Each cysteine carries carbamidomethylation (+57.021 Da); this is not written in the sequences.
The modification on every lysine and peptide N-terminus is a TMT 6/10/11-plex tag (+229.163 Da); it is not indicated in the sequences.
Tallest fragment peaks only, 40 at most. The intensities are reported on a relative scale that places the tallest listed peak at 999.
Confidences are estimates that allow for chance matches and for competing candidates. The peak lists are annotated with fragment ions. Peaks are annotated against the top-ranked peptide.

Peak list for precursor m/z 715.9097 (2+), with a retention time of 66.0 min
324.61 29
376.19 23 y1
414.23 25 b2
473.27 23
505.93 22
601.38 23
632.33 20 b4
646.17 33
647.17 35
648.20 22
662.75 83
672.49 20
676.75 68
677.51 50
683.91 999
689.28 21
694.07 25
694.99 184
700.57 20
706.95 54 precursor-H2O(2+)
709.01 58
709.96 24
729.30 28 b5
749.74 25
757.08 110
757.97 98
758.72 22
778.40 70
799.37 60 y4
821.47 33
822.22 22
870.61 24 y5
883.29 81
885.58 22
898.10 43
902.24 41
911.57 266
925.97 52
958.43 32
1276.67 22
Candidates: {"ALM[+15.9949]APYYK": 0.90}
Chemical formula: C62[13C]8H109N11[15N]2O16S | Calculated mass: 1429.8045 Da | Mass error: +0.2 ppm | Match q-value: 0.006 | Protein match: Matrix metalloproteinase-28 (MMP28, Q9H239) | Protein positions: 256-263 | Observed mass: 1429.805 Da

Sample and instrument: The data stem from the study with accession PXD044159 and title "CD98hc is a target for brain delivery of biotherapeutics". Origin (species): Homo sapiens. The digest was prepared with trypsin. Instrument: Orbitrap Fusion (fragmentation by CID). Low-resolution MS/MS; allow 0.5 m/z on fragment masses.